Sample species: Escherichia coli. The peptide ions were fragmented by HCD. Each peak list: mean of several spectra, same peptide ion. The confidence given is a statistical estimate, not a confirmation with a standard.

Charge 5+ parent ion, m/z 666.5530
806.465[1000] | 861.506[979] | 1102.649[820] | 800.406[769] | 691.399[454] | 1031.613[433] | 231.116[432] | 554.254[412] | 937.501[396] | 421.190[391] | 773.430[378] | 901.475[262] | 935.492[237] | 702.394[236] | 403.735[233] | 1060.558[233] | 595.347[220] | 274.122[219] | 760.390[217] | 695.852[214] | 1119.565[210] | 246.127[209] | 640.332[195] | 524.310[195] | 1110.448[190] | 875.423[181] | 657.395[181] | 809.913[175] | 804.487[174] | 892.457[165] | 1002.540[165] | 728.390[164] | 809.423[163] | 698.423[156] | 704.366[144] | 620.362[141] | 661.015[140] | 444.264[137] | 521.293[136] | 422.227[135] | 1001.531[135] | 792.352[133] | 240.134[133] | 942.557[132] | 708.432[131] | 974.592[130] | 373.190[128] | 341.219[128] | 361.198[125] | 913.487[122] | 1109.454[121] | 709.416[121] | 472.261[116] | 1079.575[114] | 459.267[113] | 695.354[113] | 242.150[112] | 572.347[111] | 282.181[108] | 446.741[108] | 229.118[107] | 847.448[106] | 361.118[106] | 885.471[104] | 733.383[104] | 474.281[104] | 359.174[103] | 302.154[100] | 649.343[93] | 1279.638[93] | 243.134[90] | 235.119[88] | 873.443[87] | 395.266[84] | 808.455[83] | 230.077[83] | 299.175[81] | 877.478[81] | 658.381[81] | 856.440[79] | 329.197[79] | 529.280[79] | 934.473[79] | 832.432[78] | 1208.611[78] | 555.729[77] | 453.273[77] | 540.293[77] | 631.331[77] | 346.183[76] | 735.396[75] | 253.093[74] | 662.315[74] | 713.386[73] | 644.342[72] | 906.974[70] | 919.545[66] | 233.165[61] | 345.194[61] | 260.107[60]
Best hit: APILEALNDLGYEKPSPIQAEC[+57.0215]IPHLLNGR
Assignment confidence: almost certain, 99%
Mods: carbamidomethylation on C22; Formula: C148H238N40O45S; Theoretical neutral mass: 3327.7285 Da; Cleavages seen: 19 of 29; Source protein: ATP-dependent RNA helicase DeaD (deaD, P0A9P6); Protein positions: 15-44; Order not shown by the fragments: A1-I3, N8-D9, G11-K14, P15-S16, P17-I18, N28-R30
Fragment ions: 346.183 is y3; 459.267 is y4; 572.347 is y5; 709.416 is y6; 806.465 is y7; 403.735 is y7²⁺; 919.545 is y8; 1079.575 is y9; 540.293 is y9²⁺; 1208.611 is y10; 1279.638 is y11; 640.332 is y11²⁺; 704.366 is y12²⁺; 809.423 is y14²⁺; 901.475 is y16²⁺; 760.390 is y20³⁺; 282.181 is b3; 395.266 is b4; 524.310 is b5; 595.347 is b6; 708.432 is b7; 937.501 is b9; 856.440 is b16²⁺; 631.331 is y11-H2O²⁺; 695.354 is y12-H2O²⁺; 695.852 is y12-NH3²⁺; 800.406 is y14-H2O²⁺; 892.457 is y16-H2O²⁺; 847.448 is b16-H2O²⁺; 299.175 is int(ALN); 341.219 is int(LLN); 361.118 is int(AEC[+57.0215]); 453.273 is int(PILE); 809.913 is y14²⁺+i